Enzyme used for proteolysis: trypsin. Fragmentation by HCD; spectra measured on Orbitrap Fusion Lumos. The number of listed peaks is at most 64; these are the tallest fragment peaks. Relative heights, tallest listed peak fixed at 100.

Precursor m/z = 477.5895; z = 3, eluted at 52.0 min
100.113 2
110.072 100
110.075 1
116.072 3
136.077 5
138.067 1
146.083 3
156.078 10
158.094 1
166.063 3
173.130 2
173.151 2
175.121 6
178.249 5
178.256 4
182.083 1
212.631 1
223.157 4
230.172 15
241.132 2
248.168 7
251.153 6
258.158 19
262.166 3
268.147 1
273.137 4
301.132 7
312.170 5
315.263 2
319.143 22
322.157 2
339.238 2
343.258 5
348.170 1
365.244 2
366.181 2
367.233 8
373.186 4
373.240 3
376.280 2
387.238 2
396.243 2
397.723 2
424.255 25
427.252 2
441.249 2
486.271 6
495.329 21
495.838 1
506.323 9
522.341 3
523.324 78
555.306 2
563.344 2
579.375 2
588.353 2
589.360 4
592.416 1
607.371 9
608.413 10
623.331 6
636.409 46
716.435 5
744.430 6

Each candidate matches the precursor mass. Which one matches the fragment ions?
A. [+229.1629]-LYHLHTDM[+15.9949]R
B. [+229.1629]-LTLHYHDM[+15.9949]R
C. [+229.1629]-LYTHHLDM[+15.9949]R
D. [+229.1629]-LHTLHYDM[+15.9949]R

(C)

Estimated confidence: 99%
Peak identities:
Imm-H 110.07
Imm-Y 136.08
y1-NH3 158.09
y1 175.12
tag ion 230.17
y2-CH4SO 258.16
a1 315.26
y2 322.16
b1 343.26
int. HLD 366.18
y3-CH4SO 373.19
b5++ 441.25
y4-CH4SO 486.27
b2 506.32
b7++ 555.31
a3 579.38
b3-H2O 589.36
b3 607.37
y5-CH4SO 623.33
a4 716.44
b4 744.43